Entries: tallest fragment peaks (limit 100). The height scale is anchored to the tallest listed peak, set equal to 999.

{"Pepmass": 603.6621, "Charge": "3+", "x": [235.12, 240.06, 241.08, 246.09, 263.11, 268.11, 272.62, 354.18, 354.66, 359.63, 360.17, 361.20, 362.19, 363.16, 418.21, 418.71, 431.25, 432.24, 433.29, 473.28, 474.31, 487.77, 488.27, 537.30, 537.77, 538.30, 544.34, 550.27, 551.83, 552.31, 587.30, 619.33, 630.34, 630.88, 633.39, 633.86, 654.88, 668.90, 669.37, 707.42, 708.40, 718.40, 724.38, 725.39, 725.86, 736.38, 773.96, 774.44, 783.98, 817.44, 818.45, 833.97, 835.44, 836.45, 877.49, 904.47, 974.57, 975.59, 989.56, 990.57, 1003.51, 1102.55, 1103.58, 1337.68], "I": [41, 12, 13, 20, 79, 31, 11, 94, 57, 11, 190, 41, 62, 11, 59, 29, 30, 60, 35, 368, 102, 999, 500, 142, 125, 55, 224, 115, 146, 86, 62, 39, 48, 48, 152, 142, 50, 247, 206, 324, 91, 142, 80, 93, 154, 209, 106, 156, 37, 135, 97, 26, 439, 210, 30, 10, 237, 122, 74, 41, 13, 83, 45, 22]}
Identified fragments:
246.09 → y2
360.17 → y3
473.28 → y4
544.34 → y5
707.42 → y6
354.18 → y6++
877.49 → y8
974.57 → y9
487.77 → y9++
537.30 → y10++
587.30 → y11++
630.34 → y12++
724.38 → y14++
773.96 → y15++
263.11 → b2
362.19 → b3
550.27 → b5
736.38 → b7
835.44 → b8
418.21 → b8++
989.56 → b10
1102.55 → b11
551.83 → b11++
633.39 → b12++
668.90 → b13++
725.86 → b14++
619.33 → b6-H2O
718.40 → b7-H2O
817.44 → b8-H2O
235.12 → a2
361.20 → y3 M+1
363.16 → b3 M+1
474.31 → y4 M+1
836.45 → b8 M+1
975.59 → y9 M+1
990.57 → b10 M+1
1103.58 → b11 M+1
Suggested sequence: VYVGMSVVPGLYALNAR (secure)
Elemental formula: C83H133N21O22S
Precursor mass error: -0.6 ppm
Intensity explained: 74%
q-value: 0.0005
From protein: TetH (tetH, A4ZV25)
Location: 301-317
Protein's organism: Acidithiobacillus caldus
Neutral mass: 1807.964 Da

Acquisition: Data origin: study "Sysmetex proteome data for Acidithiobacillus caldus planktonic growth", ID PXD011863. The material is from Acidithiobacillus caldus. Part of a biomining project studying planktonic and mineral-attached (biofilm) cells of acidophilic bacteria during chalcopyrite bioleaching, alone or in combinations and inoculation orders. This dataset holds proteomes of planktonic Acidithiobacillus caldus cells. Experimental condition: material: planktonic cells. Digestion of the proteins employed trypsin. These spectra were measured on LTQ Orbitrap Elite. The fragment scans are low resolution (about ±0.5 m/z).